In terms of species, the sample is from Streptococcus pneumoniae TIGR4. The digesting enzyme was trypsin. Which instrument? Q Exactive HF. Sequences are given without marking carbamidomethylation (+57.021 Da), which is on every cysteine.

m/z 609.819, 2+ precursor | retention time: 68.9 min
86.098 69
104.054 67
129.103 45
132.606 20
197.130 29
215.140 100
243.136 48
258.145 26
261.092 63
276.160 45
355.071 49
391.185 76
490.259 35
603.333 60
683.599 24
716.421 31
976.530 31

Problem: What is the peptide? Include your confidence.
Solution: {"ELMEILVDEK": "very high, 99%"}

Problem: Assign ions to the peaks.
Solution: 86.098 is L/I immonium; 104.054 is M immonium; 129.103 is y1-H2O+; 215.140 is a2+; 243.136 is b2+; 258.145 is y2-H2O+; 261.092 is int ME; 276.160 is y2+; 391.185 is y3+; 490.259 is y4+; 603.333 is y5+; 716.421 is y6+